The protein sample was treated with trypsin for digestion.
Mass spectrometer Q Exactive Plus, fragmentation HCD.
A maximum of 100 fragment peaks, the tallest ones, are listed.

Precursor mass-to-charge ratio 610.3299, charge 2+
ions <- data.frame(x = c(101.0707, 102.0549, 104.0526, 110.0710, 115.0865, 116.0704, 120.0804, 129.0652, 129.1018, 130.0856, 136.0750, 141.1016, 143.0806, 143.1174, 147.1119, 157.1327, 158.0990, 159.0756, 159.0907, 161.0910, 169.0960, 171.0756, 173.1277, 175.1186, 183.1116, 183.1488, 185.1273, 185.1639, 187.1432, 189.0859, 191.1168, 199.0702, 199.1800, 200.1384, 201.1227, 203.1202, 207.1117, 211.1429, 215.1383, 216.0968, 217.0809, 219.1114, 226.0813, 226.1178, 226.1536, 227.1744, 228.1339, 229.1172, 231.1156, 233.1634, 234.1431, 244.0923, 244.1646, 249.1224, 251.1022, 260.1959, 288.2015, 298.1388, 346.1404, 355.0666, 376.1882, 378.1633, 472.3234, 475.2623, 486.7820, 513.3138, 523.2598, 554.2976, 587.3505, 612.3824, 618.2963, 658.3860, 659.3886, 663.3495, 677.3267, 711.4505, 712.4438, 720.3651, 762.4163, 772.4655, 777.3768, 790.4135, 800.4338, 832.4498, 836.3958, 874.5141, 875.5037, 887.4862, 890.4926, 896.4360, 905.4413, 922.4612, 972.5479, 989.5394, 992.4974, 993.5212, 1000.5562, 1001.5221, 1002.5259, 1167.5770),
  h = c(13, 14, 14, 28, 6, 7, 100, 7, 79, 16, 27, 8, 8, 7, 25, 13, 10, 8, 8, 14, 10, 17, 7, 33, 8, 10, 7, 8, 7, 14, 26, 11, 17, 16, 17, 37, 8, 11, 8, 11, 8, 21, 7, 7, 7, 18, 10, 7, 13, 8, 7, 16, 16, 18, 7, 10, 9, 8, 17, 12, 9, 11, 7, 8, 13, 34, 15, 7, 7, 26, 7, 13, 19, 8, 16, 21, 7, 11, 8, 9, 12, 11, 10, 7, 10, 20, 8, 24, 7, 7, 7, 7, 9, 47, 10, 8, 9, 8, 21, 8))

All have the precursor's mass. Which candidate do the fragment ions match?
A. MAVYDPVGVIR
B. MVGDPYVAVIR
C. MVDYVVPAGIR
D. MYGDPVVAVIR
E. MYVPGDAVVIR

Candidate C: MVDYVVPAGIR.

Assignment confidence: 99%
Matched peaks: 175.12 y1, 288.20 y2, 513.31 y5, 612.38 y6, 711.45 y7, 874.51 y8, 989.54 y9, 231.12 b2, 346.14 b3, 203.12 a2, 226.12 int PAG, 378.16 int VDY, 104.05 immonium M, 136.08 immonium Y